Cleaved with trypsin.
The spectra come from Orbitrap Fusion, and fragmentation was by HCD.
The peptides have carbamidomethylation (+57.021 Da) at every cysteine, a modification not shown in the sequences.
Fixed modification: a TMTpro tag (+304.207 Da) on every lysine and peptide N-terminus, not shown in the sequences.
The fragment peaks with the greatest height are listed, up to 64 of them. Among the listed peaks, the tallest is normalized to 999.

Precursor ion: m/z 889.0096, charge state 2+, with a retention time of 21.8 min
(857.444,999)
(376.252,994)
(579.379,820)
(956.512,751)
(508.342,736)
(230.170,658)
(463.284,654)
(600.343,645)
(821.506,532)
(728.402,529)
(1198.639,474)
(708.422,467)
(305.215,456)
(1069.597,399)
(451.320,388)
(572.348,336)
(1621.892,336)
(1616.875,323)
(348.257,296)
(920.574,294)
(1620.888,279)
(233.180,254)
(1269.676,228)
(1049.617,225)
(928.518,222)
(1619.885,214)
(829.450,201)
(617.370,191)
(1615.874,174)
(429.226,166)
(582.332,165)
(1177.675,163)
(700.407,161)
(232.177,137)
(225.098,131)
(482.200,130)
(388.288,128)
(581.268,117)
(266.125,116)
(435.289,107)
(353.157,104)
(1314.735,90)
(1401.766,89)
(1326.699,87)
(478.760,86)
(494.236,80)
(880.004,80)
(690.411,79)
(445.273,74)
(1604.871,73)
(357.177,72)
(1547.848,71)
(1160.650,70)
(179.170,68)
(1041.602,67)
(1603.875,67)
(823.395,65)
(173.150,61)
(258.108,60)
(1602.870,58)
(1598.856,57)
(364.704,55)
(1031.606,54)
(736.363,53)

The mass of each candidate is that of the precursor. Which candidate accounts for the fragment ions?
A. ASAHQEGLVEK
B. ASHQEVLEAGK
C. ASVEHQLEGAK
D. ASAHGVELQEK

The answer is ASHQEVLEAGK, option B. b and y ions that find a matching peak: 6 for A, 22 for B, 13 for C and 14 for D.

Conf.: almost certain
Fragment matches:
225.10 int(SH)
258.11 int(QE)
266.13 int(HQ)
305.22 intact tag
348.26 a1
353.16 int(SHQ)
357.18 int(QEV)
376.25 b1
429.23 b5^2
435.29 a2
445.27 b2-H2O
451.32 y1
463.28 b2
478.76 b6^2
482.20 int(SHQE)
494.24 int(HQEV)
508.34 y2
572.35 a3
579.38 y3
582.33 b3-H2O
600.34 b3
690.41 y4-H2O
700.41 a4
708.42 y4
728.40 b4
821.51 y5
829.45 a5
857.44 b5
880.00 parent-H2O^2
920.57 y6
928.52 a6
956.51 b6
1031.61 y7-H2O
1041.60 a7
1049.62 y7
1069.60 b7
1160.65 y8-NH3
1177.68 y8
1198.64 b8
1269.68 b9
1314.74 y9
1326.70 b10
1401.77 y10